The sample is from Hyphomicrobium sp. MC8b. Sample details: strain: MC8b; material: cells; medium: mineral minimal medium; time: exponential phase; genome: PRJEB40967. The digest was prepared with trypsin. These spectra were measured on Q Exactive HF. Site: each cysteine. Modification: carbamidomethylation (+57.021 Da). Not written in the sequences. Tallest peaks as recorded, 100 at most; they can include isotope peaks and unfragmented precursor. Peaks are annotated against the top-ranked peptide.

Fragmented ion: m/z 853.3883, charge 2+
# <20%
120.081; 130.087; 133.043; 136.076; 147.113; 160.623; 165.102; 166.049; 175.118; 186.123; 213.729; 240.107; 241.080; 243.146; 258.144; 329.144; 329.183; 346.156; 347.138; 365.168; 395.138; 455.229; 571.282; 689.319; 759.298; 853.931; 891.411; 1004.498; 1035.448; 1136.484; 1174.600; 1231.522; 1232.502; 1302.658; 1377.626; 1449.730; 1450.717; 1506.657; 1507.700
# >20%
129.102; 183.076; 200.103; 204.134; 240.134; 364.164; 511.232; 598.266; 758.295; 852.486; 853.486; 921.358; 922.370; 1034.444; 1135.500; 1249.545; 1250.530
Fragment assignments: 147.11 y1, 204.13 y2, 364.16 y3, 511.23 y4, 598.27 y5, 758.30 y6, 921.36 y7, 1034.44 y8, 1135.50 y9, 1377.63 y11, 689.32 y11²⁺, 1506.66 y12, 200.10 b2, 329.14 b3, 571.28 b5, 129.10 y1-H2O, 130.09 y1-NH3, 186.12 y2-H2O, 346.16 y3-H2O, 347.14 y3-NH3, 1231.52 y10-H2O, 1232.50 y10-NH3, 183.08 b2-NH3, 240.13 EK-H2O internal, 243.15 KN internal, 258.14 EK internal, 329.18 NTL internal, 395.14 CSF internal, 120.08 immonium F, 133.04 immonium C(cam), 136.08 immonium Y, 365.17 y3+i, 759.30 y6+i, 1035.45 y8+i
Plausible peptides:
1. AQEKNTLYCSFCGK - near certain, 99%
Modifications: only the fixed ones | Mass error: +1.2 ppm | Precursor neutral mass: 1704.762 Da